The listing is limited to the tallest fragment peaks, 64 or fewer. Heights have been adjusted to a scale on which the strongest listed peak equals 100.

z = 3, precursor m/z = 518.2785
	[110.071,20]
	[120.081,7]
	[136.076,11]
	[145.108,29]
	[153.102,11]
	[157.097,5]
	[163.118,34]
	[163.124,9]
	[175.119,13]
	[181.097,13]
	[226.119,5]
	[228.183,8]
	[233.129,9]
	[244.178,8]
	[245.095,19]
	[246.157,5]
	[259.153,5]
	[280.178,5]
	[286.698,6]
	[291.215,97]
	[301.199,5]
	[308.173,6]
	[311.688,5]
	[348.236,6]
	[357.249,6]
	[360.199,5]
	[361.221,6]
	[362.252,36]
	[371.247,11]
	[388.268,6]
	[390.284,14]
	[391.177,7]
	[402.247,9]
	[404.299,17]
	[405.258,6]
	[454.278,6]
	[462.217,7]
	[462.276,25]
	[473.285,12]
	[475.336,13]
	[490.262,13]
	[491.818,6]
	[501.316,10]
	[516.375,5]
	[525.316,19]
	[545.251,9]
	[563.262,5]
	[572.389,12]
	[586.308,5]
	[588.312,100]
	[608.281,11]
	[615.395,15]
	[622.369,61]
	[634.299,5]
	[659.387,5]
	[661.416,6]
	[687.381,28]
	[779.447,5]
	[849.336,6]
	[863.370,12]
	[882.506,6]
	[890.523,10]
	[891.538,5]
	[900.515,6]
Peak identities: 291.215 y1 +K[iTRAQ4plex]; 362.252 y2 +A; 525.316 y3 +Y; 622.369 y4 +P; 311.688 y4^2+; 244.178 b1 +[iTRAQ4plex]-V; 402.247 b3 +TG; 473.285 b4 +A; 588.312 b5 +D; 687.381 b6 +V; 659.387 a6; 245.095 internal-PM[Oxidation]; 136.076 imm Y; 145.108 tag ion
Best hit: [iTRAQ4plex]-VTGADVPM[Oxidation]PYAK[iTRAQ4plex]
How sure: very high
Modified residues: an iTRAQ 4-plex tag on the N-terminus, oxidation on M8 and an iTRAQ 4-plex tag on K12; Elemental formula: C64[13C]6H113N15[15N]2O20S; Monoisotopic mass: 1551.8211 Da; Error: -4.7 ppm; Bonds covered: 9 of 11; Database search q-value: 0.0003; Protein match: Pyruvate dehydrogenase E1 component subunit beta, mitochondrial (Pdhb, Q9D051); Location: 325-336; Stretches of unproven order: T2-G3, P7-M8

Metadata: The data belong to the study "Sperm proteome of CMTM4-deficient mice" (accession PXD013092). The sample originates from Mus musculus. Protease: trypsin. Data were collected on Q Exactive.